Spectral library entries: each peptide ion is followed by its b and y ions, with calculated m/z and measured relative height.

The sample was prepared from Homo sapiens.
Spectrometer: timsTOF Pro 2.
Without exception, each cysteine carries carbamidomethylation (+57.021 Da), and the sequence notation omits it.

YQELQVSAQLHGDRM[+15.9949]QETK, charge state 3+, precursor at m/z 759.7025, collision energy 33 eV
292.1292 ... 60 [b2]
421.1718 ... 60 [b3]
505.2617 ... 98 [y4]
534.2559 ... 97 [b4]
662.3144 ... 29 [b5]
679.8277 ... 63 [y11^2+]
715.3463 ... 56 [y12^2+]
758.8622 ... 55 [y13^2+]
808.3965 ... 46 [y14^2+]
808.3982 ... 49 [y6]
872.4258 ... 100 [y15^2+]
923.4251 ... 19 [y7]
928.9678 ... 73 [y16^2+]
993.4891 ... 88 [y17^2+]
1015.4734 ... 59 [b17^2+]
1057.5184 ... 40 [y18^2+]
1160.5946 ... 52 [b10]

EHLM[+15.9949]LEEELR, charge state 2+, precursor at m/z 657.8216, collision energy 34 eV
267.1088 ... 100 [b2]
288.2030 ... 48 [y2]
380.1928 ... 44 [b3]
527.2283 ... 38 [b4]
546.2882 ... 50 [y4]
640.3123 ... 61 [b5]
675.3308 ... 49 [y5]
788.4149 ... 42 [y6]
898.3975 ... 21 [b7]
935.4503 ... 67 [y7]
1027.4401 ... 50 [b8]
1048.5343 ... 42 [y8]

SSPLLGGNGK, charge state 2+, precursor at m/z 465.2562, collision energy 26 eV
432.2201 ... 88 [y5]
545.3042 ... 88 [y6]
612.3351 ... 100 [b7]
658.3882 ... 95 [y7]
755.4410 ... 51 [y8]
842.4730 ... 63 [y9]

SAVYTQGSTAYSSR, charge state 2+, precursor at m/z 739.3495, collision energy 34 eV
349.1830 ... 37 [y3]
421.2082 ... 41 [b4]
512.2463 ... 43 [y4]
522.2559 ... 46 [b5]
583.2834 ... 31 [y5]
650.3144 ... 43 [b6]
684.3311 ... 53 [y6]
707.3359 ... 49 [b7]
771.3632 ... 66 [y7]
828.3846 ... 59 [y8]
895.4156 ... 52 [b9]
956.4432 ... 100 [y9]
966.4527 ... 57 [b10]
1057.4908 ... 46 [y10]
1220.5542 ... 49 [y11]
1319.6227 ... 20 [y12]

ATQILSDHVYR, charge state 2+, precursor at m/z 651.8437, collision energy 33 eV
301.1506 ... 20 [b3]
338.1823 ... 17 [y2]
414.2347 ... 53 [b4]
437.2507 ... 34 [y3]
527.3188 ... 16 [b5]
574.3096 ... 65 [y4]
689.3365 ... 16 [y5]
776.3686 ... 100 [y6]
889.4526 ... 97 [y7]
965.5051 ... 21 [b9]
1002.5367 ... 49 [y8]
1130.5953 ... 40 [y9]

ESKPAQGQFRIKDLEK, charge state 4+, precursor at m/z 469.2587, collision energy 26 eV
389.2395 ... 43 [y3]
513.2667 ... 58 [b5]
524.8111 ... 73 [y8^2+]
588.8404 ... 91 [y9^2+]
617.3511 ... 77 [y10^2+]
681.3804 ... 51 [y11^2+]
698.3468 ... 62 [b7]
765.4254 ... 100 [y13^2+]
1233.6949 ... 11 [y10]

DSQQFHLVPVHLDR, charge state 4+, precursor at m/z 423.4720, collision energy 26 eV
270.6481 ... 82 [y4^2+]
368.7086 ... 100 [y6^2+]
372.1590 ... 38 [b6^2+]
403.2299 ... 72 [y3]
540.2889 ... 39 [y4]
639.3573 ... 10 [y5]
736.4100 ... 53 [y6]
743.3107 ... 36 [b6]
835.4785 ... 19 [y7]
948.5625 ... 29 [y8]